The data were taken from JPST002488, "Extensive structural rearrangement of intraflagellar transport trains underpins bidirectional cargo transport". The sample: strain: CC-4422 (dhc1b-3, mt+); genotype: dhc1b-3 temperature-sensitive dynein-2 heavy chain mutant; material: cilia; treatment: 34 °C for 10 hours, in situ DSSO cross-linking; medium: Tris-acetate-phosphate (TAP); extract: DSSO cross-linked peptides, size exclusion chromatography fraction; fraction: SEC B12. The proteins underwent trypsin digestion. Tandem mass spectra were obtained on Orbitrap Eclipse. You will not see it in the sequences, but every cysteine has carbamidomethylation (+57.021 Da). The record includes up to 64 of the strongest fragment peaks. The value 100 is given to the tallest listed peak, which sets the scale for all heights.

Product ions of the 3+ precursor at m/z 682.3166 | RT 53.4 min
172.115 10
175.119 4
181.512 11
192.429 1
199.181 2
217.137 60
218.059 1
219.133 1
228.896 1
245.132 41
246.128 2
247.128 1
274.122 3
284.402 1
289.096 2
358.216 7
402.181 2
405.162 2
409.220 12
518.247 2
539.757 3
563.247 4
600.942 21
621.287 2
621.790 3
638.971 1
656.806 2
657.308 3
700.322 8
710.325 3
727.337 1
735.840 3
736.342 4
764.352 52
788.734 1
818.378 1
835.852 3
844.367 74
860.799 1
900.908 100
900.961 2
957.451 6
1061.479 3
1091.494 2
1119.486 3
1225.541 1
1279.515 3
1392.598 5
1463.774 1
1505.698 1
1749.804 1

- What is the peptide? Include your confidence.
  1) MIICGASAYPRDWDYAR [0.99]

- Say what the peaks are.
  900.908 -> y(15)++, 844.367 -> y(14)++, 217.137 -> a(2), 764.352 -> y(13)++, 245.132 -> b(2), 600.942 -> y(15)+++, 409.220 -> y(3), 700.322 -> y(11)++, 358.216 -> b(3), 957.451 -> y(16)++, 563.247 -> y(14)+++, 736.342 -> y(12)++ isotope, 175.119 -> y(1), 539.757 -> y(8)++, 621.790 -> y(9)++ isotope, 735.840 -> y(12)++, 1061.479 -> y(8)-NH3, 274.122 -> internal-IC, 835.852 -> y(14)-NH3++, 710.325 -> y(5), 621.287 -> y(9)++, 518.247 -> b(4), 246.128 -> internal-IC-CO, 656.806 -> y(10)++, 289.096 -> internal-CGA, 402.181 -> internal-ICGA, 218.059 -> internal-CG